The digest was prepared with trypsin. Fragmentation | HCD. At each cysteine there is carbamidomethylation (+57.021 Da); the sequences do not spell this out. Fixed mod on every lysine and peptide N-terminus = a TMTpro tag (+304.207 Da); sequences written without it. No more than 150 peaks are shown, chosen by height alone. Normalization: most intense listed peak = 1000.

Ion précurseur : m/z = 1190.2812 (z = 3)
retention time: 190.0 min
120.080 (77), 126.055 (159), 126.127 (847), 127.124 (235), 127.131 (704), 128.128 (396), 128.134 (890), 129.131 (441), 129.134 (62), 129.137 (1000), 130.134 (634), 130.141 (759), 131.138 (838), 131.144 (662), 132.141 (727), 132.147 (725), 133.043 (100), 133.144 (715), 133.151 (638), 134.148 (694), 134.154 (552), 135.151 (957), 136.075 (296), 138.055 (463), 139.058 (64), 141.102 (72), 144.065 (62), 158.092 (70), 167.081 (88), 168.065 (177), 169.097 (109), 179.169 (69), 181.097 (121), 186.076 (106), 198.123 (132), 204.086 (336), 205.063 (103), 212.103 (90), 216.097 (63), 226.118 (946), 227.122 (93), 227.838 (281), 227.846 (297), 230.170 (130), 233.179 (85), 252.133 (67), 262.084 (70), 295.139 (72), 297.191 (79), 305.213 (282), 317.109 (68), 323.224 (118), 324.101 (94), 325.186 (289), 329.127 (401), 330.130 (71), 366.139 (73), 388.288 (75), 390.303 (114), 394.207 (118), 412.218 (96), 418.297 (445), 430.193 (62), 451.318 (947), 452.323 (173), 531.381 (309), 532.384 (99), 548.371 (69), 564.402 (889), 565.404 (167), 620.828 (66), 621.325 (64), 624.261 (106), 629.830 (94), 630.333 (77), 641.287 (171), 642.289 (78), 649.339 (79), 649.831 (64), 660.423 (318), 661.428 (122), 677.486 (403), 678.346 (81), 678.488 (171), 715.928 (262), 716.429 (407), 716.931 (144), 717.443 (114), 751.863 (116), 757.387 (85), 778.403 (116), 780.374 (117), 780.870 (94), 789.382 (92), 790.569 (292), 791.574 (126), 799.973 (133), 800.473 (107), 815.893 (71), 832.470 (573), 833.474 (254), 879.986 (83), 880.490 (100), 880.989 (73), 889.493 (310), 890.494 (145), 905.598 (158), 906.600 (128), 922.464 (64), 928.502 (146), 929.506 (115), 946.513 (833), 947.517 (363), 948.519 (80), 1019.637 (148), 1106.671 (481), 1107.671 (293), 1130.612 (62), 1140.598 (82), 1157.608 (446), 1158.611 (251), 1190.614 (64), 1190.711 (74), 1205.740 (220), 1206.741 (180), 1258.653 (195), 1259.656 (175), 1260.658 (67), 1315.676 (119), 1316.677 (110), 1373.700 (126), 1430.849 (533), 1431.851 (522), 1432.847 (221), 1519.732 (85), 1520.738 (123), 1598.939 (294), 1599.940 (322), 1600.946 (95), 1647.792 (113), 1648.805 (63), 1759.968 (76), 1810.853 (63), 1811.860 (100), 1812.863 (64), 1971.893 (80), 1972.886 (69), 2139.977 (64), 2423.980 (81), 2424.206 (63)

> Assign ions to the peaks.
- 451.318: y1
- 564.402: y2
- 677.486: y3
- 790.569: y4
- 905.598: y5
- 1019.637: y6
- 1106.671: y7
- 1205.740: y8
- 1430.849: y10
- 715.928: y10²⁺
- 1598.939: y12
- 799.973: y12²⁺
- 879.986: y13²⁺
- 418.297: b1
- 531.381: b2
- 660.423: b3
- 717.443: b4
- 832.470: b5
- 889.493: b6
- 946.513: b7
- 1157.608: b9
- 1258.653: b10
- 1315.676: b11
- 1519.732: b13
- 1647.792: b15
- 1810.853: b16
- 928.502: b7-H2O
- 390.303: a1
- 141.102: int PA-CO
- 169.097: int PA
- 198.123: int PQ-CO
- 205.063: int GM(+15.99)
- 212.103: int PN
- 216.097: int NT
- 226.118: int PQ
- 262.084: int GGM(+15.99)
- 317.109: int SND
- 324.101: int YC
- 325.186: int PQV
- 329.127: int CPA
- 394.207: int PAPQ
- 412.218: int PQVS
- 430.193: int SNDL
- 641.287: int PQVSND
- 133.043: imm C(cam)
- 136.075: imm Y
- 305.213: tag ion
- 126.127: reporter
- 127.124: reporter
- 127.131: reporter
- 128.128: reporter
- 128.134: reporter
- 129.131: reporter
- 129.134: reporter
- 129.137: reporter
- 130.134: reporter
- 130.141: reporter
- 131.138: reporter
- 131.144: reporter
- 132.141: reporter
- 132.147: reporter
- 133.144: reporter
- 133.151: reporter
- 134.148: reporter
- 134.154: reporter
- 135.151: reporter
- 227.122: int PQ M+1
- 330.130: int CPA M+1
- 452.323: y1 M+1
- 532.384: b2 M+1
- 565.404: y2 M+1
- 642.289: int PQVSND M+1
- 661.428: b3 M+1
- 678.488: y3 M+1
- 716.429: y10²⁺ M+1
- 716.931: y10²⁺ M+2
- 791.574: y4 M+1
- 800.473: y12²⁺ M+1
- 833.474: b5 M+1
- 880.490: y13²⁺ M+1
- 880.989: y13²⁺ M+2
- 890.494: b6 M+1
- 906.600: y5 M+1
- 929.506: b7-H2O M+1
- 947.517: b7 M+1
- 948.519: b7 M+2
- 1107.671: y7 M+1
- 1158.611: b9 M+1
- 1206.741: y8 M+1
- 1259.656: b10 M+1
- 1260.658: b10 M+2
- 1316.677: b11 M+1
- 1431.851: y10 M+1
- 1432.847: y10 M+2
- 1520.738: b13 M+1
- 1599.940: y12 M+1
- 1600.946: y12 M+2
- 1648.805: b15 M+1
- 1811.860: b16 M+1
- 1812.863: b16 M+2

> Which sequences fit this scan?
LLEGDGGPNTGGM(+15.99)GAYCPAPQVSNDLLLK (very high, 99%)

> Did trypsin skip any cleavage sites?
It has none.

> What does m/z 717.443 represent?
That peak, m/z 717.443, is b4: the first 4 residues (LLEG), charge 1+.

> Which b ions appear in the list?
b1, b2, b3, b4, b5, b6, b7, b9, b10, b11, b13, b15 and b16.

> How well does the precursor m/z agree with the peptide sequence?
Compared with the calculated m/z (1190.2806), the error amounts to +0.5 ppm.